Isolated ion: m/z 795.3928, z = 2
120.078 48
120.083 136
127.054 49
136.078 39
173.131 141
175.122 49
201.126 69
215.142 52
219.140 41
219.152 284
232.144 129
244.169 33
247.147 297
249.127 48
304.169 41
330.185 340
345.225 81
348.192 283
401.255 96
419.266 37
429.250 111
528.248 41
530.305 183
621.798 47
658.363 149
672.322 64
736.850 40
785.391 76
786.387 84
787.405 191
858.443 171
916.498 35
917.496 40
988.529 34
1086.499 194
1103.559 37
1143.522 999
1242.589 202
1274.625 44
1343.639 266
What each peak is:
mz,ion
1143.522,y10
330.185,b3-H2O
247.147,b2
219.152,a2
348.192,b3
1343.639,y12
1242.589,y11
1086.499,y9
787.405,y7
530.305,y5
858.443,y8
658.363,y6
120.083,immonium F
232.144,y2
429.250,b4-H2O
786.387,p-H2O²⁺
345.225,y3
672.322,y12²⁺
175.122,y1
621.798,y11²⁺
736.850,y13-H2O²⁺
Match: VFTVGC(nem)AEQGQLGR
Confidence in the match: 99%
Modified residues: N-ethylmaleimide on C6
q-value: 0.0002
Source protein: Regulator of chromosome condensation (Rcc1, P25171)
Organism: Drosophila melanogaster
Measured neutral mass: 1588.771 Da

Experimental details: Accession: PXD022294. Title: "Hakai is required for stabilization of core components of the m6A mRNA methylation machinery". Organism of origin: Drosophila melanogaster. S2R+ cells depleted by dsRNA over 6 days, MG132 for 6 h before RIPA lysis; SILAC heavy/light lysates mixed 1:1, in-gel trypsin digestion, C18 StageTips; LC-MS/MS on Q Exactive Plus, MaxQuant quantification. Conditions of this sample: strain: S2R+; material: cells; silac mix: Hakai knockdown (heavy) vs lacZ control knockdown (light), forward. The protease here was trypsin. Instrument: Q Exactive Plus, HCD.